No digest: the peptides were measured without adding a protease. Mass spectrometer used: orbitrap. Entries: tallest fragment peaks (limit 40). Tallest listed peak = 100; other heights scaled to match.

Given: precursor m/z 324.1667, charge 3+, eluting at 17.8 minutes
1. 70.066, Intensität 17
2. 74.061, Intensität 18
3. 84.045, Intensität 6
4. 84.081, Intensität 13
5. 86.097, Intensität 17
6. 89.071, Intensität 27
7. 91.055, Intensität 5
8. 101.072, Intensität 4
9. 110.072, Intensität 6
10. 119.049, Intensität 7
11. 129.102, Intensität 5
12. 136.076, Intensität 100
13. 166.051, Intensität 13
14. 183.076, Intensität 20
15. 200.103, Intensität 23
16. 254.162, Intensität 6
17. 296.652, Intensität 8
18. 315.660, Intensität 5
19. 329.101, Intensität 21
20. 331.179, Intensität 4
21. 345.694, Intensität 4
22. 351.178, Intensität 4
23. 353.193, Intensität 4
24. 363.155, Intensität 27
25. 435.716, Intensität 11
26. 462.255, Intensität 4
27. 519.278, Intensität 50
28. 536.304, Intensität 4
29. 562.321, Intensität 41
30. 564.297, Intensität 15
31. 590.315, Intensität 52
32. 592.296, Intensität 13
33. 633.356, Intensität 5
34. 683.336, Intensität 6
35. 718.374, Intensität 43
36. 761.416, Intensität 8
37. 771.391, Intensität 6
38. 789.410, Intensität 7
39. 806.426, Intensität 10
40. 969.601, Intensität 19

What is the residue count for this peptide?
Length: 9 residues.

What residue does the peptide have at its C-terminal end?
Y = tyrosine.

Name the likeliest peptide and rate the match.
AQPRHAGAY 0.98

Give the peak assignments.
* 771.391 = y7
* 200.103 = b2 +AQ
* 590.315 = b5 +PRH
* 331.179 = b6^2 +A
* 718.374 = b7 +G
* 789.410 = b8 +A
* 183.076 = b2-17
* 351.178 = b7-17^2
* 562.321 = a5
* 761.416 = a8
* 254.162 = internal PR
* 462.255 = internal PRHA
* 519.278 = internal QPRH
* 70.066 = imm(P)
* 84.045 = imm(Q-17)
* 101.072 = imm(Q)
* 110.072 = imm(H)
* 136.076 = imm(Y)

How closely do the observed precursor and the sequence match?
That is an error of +0.2 ppm, since the calculated m/z is 324.1666.

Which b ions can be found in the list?
b2, b5, b6, b7 and b8.

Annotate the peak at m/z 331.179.
Identity of m/z 331.179: b6^2 - the first 6 residues (AQPRHA), charge 2+.

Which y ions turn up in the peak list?
y7.